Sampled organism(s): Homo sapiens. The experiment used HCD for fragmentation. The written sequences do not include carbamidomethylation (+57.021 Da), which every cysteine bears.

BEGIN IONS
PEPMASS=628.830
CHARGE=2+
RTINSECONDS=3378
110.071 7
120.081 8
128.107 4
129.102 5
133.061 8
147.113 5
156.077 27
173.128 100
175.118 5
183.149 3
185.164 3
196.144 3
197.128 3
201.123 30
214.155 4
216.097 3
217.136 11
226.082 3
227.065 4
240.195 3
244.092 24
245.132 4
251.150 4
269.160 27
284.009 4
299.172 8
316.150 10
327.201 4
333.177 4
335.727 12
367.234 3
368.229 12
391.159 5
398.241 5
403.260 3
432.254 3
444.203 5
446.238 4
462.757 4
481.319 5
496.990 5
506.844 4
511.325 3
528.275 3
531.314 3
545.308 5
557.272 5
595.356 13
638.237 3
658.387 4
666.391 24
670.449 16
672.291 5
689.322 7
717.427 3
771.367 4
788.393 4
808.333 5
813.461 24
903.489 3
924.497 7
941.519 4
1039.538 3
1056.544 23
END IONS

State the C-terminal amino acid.
Histidine, symbol H.

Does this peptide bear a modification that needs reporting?
Negative.

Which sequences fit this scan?
SIDQFANLVLH
Conf.: probable
Close rivals: n/a

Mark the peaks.
Imm-H 110.071, Imm-F 120.081, y1 156.077, a2 173.128, b2 201.123, int(DQ-28) 216.097, int(DQ) 244.092, y2-18 251.150, y2 269.160, int(ANL) 299.172, b3 316.150, int(NLV) 327.201, y3 368.229, int(DQF) 391.159, int(ANLV) 398.241, b4 444.203, int(FANL) 446.238, y5 595.356, y6 666.391, y7 813.461, y8-17 924.497, y8 941.519, y9 1056.544

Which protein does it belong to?
U6 snRNA-associated Sm-like protein LSm1 (LSM1, O15116), residues 34 to 44.